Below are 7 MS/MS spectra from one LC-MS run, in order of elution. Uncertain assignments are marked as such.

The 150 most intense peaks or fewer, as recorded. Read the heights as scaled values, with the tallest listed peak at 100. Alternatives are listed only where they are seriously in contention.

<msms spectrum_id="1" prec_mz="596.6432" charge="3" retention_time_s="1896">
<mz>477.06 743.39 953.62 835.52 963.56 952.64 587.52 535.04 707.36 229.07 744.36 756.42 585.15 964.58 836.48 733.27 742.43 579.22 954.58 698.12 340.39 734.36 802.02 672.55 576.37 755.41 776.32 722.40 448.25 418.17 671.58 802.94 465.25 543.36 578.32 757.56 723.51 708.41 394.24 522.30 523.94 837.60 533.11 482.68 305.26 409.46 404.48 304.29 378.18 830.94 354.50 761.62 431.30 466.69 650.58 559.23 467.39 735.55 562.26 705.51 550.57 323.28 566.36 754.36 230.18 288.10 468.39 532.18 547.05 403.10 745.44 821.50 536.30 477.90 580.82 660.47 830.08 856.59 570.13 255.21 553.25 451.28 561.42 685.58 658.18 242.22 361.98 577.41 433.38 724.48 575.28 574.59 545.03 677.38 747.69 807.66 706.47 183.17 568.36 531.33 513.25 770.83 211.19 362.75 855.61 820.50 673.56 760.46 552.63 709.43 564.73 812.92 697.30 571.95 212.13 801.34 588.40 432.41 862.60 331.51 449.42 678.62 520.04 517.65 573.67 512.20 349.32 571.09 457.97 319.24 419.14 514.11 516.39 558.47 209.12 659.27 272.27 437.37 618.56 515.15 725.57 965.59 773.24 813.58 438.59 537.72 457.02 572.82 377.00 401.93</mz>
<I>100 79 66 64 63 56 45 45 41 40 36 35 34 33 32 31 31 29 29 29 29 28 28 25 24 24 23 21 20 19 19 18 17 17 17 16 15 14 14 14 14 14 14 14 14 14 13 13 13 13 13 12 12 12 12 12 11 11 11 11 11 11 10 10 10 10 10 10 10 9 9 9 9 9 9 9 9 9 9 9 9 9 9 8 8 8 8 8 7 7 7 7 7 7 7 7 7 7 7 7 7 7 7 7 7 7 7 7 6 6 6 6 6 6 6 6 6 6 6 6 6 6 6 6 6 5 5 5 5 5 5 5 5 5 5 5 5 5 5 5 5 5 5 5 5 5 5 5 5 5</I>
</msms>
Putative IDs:
#1 GQHAAEIQPLAQ[Deamidated]SHATK	70%
#2 GQHAAEIQ[Deamidated]PLAQSHATK	15%
These differ only in where the modification sits.
Source protein: Myoglobin (Mb, P04247); Location: 81-97; Measured neutral mass: 1786.908 Da
Fragment annotation for the first candidate:
305.26 → b3-H2O
319.24 → y3
323.28 → b3
354.50 → b7 2+
394.24 → b4
465.25 → b5
535.04 → y15 3+
543.36 → y5
559.23 → b11 2+
576.37 → b6-H2O
672.55 → y6
673.56 → y6 iso1
698.12 → y13 2+
707.36 → b7
708.41 → b7 iso1
733.27 → y14 2+
743.39 → y7
744.36 → y7 iso1
802.02 → y15 2+
821.50 → b16 2+
835.52 → b8
836.48 → b8 iso1
856.59 → y8
953.62 → y9
954.58 → y9 iso1

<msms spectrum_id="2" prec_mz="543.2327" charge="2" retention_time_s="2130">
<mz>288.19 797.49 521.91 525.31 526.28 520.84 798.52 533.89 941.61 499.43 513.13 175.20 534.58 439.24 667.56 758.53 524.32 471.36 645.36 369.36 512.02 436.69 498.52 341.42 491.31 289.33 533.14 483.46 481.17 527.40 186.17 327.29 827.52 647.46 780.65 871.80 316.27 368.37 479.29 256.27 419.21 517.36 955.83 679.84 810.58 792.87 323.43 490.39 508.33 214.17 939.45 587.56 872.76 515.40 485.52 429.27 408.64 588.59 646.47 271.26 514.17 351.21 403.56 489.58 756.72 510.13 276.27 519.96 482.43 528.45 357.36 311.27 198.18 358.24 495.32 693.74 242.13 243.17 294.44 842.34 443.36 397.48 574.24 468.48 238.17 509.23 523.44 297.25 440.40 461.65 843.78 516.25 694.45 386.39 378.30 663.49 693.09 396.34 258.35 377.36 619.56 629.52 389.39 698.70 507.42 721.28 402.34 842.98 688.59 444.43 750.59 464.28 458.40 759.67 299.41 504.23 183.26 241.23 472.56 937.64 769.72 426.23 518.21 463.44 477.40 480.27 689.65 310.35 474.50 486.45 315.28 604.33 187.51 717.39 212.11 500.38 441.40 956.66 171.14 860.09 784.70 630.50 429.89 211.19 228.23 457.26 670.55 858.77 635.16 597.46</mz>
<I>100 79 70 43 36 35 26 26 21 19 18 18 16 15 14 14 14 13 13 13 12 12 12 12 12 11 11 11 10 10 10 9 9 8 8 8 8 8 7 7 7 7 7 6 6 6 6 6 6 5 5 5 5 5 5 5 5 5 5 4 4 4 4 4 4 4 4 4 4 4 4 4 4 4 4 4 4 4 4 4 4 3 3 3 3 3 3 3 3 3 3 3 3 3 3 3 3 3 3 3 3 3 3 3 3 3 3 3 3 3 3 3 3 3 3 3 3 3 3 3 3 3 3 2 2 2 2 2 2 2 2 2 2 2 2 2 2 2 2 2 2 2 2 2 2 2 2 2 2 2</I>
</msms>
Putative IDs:
#1 [Carbamyl]-TNC[Carbamidomethyl]DLYEK	40%
Measured neutral mass: 1084.451 Da
Fragment annotation:
241.23 → b2-H2O
276.27 → y2
402.34 → b3-NH3
419.21 → b3
439.24 → y3
440.40 → y3 iso1
471.36 → y7 2+
647.46 → b5
667.56 → y5
827.52 → y6
939.45 → b7
941.61 → y7

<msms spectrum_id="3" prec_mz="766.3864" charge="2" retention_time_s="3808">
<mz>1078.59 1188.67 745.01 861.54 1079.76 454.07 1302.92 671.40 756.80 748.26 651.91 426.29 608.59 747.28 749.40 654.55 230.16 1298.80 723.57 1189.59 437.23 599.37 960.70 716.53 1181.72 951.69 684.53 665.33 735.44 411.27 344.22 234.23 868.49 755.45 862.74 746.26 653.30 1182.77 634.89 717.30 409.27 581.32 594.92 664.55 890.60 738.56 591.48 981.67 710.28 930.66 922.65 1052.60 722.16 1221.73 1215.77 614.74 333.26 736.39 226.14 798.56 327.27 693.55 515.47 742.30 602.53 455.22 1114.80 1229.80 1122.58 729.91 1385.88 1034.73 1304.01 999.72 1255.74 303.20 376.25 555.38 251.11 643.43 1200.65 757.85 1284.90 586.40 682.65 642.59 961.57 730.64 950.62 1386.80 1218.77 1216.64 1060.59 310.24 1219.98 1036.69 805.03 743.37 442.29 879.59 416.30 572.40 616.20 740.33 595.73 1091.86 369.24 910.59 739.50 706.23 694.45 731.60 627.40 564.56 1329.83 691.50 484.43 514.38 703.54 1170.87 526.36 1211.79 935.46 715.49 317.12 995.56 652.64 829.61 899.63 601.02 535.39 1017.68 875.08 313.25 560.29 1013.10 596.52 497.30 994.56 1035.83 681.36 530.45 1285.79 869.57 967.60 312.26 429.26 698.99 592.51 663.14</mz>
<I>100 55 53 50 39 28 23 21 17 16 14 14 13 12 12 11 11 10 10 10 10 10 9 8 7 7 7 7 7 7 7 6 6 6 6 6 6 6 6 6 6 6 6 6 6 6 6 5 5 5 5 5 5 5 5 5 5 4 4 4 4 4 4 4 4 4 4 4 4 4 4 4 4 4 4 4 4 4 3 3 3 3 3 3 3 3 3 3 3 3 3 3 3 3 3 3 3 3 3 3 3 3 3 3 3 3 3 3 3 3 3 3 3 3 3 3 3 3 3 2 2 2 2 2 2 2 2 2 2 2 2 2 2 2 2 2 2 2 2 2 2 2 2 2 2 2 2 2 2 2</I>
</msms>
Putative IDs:
#1 [Carbamyl]-C[Carbamidomethyl]LHPLASETFVSK	85%
Mods: carbamylation on the N-terminus and carbamidomethylation on C1; Elemental formula: C67H106N18O21S; Calculated monoisotopic mass: 1530.7501 Da; Precursor error: +5.3 ppm; Source protein: Four and a half LIM domains protein 1 (Fhl1, P97447); Location: 71-83; Measured neutral mass: 1530.758 Da; Order not shown by the fragments: C1-L2, P4-L5, S7-E8, S12-K13
Fragment annotation:
234.23 → y2
317.12 → b2
333.26 → y3
426.29 → a3
437.23 → b3-NH3
454.07 → b3
455.22 → b3 iso1
581.32 → y5
599.37 → y11-H2O 2+
608.59 → y11 2+
735.44 → b6
868.49 → y8
869.57 → y8 iso1
1052.60 → b9
1060.59 → y10-H2O
1078.59 → y10
1079.76 → y10 iso1
1298.80 → b11

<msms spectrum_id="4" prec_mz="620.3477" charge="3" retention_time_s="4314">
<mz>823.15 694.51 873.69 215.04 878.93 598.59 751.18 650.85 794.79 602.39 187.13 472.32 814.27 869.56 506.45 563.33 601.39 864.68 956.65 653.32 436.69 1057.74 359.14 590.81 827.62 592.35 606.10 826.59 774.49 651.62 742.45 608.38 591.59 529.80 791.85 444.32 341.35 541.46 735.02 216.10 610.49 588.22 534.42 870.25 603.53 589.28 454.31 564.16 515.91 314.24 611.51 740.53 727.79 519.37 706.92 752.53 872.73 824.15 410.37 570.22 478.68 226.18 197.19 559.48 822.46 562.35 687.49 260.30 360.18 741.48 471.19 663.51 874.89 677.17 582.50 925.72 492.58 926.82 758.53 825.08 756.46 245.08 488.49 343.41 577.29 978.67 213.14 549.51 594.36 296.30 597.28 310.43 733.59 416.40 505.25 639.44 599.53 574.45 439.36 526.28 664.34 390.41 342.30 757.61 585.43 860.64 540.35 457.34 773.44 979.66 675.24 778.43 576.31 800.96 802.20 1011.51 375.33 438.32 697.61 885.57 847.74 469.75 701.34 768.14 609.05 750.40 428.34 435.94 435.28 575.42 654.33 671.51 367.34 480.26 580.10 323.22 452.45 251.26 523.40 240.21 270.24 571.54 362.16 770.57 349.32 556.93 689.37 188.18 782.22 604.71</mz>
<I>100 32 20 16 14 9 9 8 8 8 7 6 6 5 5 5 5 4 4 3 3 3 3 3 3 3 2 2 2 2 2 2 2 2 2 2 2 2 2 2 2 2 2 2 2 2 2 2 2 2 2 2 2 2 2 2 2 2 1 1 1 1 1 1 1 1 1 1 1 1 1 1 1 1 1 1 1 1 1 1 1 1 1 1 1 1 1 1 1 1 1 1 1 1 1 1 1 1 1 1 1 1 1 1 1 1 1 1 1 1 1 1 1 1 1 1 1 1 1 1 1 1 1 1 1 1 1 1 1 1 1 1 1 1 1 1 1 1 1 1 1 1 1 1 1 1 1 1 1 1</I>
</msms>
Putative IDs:
#1 LTGSLSGWTSPK[Carbamidomethyl]DVILK	45%
#2 LTGSLSGWTSPKD[Carbamidomethyl]VILK	15%
#3 LTGSLSGWTSPKDVILK[Carbamidomethyl]	10%
These differ only in where the modification sits.
Measured neutral mass: 1858.021 Da
Fragment annotation for the first candidate:
215.04 → b2
359.14 → b4
650.85 → y11 2+
694.51 → y12 2+ or b13 2+
751.18 → y13 2+
823.15 → y15 2+
869.56 → y7
873.69 → y16 2+
956.65 → y8
1057.74 → y9

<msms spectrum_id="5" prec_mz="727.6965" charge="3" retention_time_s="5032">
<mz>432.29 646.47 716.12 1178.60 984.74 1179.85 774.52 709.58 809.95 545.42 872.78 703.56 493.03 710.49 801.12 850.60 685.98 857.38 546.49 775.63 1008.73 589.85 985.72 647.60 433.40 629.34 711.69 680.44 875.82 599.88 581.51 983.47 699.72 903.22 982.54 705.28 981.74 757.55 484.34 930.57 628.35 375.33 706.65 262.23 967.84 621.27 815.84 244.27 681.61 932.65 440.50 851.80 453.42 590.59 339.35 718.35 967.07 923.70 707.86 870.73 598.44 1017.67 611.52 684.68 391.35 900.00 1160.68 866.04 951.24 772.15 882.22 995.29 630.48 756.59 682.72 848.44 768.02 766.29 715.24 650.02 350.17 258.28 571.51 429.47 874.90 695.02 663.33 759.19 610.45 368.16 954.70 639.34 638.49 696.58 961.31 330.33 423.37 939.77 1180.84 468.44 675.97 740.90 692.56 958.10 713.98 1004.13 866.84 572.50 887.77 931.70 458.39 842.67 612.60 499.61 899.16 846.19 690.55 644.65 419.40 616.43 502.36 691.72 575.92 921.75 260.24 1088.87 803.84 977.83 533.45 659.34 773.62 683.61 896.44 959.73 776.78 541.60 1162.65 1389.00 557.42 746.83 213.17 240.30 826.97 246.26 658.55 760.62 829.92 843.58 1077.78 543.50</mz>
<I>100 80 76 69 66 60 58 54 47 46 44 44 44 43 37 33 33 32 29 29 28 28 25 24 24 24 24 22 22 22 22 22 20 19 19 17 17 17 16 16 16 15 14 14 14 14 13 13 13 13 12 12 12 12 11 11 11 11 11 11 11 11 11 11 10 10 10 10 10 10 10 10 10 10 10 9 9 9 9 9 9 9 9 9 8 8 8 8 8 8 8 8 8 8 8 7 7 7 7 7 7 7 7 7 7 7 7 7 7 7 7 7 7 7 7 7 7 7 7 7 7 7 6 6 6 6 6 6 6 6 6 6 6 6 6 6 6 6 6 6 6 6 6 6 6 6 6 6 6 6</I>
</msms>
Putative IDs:
#1 ESGYNM[Oxidation]IHFTPLQTLGLSR picked at isotope +1	80%
Measured neutral mass: 2180.068 Da (M+1 peak)
Fragment annotation:
246.26 → a3
262.23 → y2
375.33 → y3
432.29 → y4
433.40 → y4 iso1
493.03 → y9 2+
543.50 → y10 2+
545.42 → y5
589.85 → b10-H2O 2+
646.47 → y6
695.02 → b12-H2O 2+
768.02 → b13 2+
774.52 → y7
775.63 → y7 iso1
815.84 → y14 2+
866.04 → b15-H2O 2+
872.78 → y15 2+
874.90 → b15 2+
982.54 → y17 2+
984.74 → y9
985.72 → y9 iso1
1178.60 → b10-H2O

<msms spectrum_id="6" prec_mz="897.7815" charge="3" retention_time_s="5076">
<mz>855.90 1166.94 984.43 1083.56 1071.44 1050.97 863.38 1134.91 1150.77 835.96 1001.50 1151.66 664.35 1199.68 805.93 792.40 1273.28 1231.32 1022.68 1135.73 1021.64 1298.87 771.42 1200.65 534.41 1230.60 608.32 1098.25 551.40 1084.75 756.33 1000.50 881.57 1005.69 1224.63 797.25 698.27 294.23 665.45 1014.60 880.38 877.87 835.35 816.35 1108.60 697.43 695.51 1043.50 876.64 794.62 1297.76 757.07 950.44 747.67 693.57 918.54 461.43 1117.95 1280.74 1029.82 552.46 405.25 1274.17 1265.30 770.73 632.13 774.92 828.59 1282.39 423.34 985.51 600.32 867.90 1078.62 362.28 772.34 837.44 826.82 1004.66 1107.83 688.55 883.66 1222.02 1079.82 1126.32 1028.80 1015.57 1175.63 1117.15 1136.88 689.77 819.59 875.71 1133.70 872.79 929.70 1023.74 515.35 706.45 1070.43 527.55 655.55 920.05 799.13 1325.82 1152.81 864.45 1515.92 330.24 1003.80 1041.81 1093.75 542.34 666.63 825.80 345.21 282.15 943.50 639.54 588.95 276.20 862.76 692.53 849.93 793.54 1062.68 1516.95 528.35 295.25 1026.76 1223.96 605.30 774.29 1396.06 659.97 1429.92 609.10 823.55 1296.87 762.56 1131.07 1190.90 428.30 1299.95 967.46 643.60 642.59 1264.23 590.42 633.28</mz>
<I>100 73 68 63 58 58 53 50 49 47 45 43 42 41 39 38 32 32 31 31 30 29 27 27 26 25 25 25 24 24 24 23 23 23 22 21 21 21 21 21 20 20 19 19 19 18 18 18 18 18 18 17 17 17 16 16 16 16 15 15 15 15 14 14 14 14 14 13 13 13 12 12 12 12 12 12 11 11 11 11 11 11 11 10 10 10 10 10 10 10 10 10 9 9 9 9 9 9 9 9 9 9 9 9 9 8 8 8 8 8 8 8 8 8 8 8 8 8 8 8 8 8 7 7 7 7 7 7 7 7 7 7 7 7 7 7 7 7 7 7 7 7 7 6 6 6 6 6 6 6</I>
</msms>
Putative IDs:
#1 KRIEGGSSN[Deamidated]VFSMFEQTQIQEFK	60%
#2 KR[Deamidated]IEGGSSNVFSMFEQTQIQEFK	15%
#3 KRIEGGSSNVFSMFEQ[Deamidated]TQIQEFK	5%
These differ only in where the modification sits.
Measured neutral mass: 2690.323 Da
Fragment annotation for the first candidate:
294.23 → y2
405.25 → y3-H2O
423.34 → y3
515.35 → b10 2+
551.40 → y4
588.95 → b11 2+
664.35 → y5
665.45 → y5 iso1
762.56 → b14-H2O 2+
771.42 → b14 2+
792.40 → y6
793.54 → y6 iso1
835.96 → b15 2+
881.57 → y14 2+
950.44 → b17 2+
1014.60 → b18 2+
1021.64 → y8
1071.44 → b19 2+
1134.91 → b20 2+
1150.77 → y9
1151.66 → y9 iso1
1199.68 → b21 2+
1264.23 → b22-H2O 2+
1273.28 → b22 2+
1282.39 → y22 2+
1297.76 → y10
1515.92 → y12
1516.95 → y12 iso1

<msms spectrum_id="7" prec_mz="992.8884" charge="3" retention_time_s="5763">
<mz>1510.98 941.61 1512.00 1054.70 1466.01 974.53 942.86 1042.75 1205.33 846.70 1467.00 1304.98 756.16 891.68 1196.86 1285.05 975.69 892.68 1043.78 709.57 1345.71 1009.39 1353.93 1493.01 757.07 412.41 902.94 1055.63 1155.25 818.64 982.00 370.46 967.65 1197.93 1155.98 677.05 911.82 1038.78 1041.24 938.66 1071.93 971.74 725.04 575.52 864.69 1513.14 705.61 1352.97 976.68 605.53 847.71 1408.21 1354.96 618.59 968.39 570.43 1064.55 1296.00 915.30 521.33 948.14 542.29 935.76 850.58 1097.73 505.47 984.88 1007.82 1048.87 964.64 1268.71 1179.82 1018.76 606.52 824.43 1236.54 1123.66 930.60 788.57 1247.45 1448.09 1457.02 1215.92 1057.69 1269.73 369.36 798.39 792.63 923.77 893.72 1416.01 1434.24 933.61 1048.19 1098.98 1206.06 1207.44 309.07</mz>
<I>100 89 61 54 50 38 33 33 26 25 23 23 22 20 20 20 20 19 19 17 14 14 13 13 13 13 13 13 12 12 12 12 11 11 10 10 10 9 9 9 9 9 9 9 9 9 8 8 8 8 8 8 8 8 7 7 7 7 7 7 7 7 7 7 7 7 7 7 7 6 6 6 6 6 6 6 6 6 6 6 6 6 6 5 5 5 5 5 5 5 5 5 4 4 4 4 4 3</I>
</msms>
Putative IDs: no confident match
Measured neutral mass: 2975.643 Da

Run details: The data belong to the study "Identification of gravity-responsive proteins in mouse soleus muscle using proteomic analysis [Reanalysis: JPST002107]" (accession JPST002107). Species sampled: Mus musculus. Proteomic study of mouse soleus muscle under altered gravity (spaceflight, hypergravity and hindlimb unloading) to find gravity-responsive proteins linked to muscle and bone loss. Muscles from male C57BL/6J mice were analysed against matched controls, and soluble and insoluble protein fractions appear to have been measured separately. The digesting enzyme was trypsin. For these measurements the instrument was LTQ Orbitrap Elite and fragmentation was done by CID. Fragment m/z values are accurate only to about 0.5.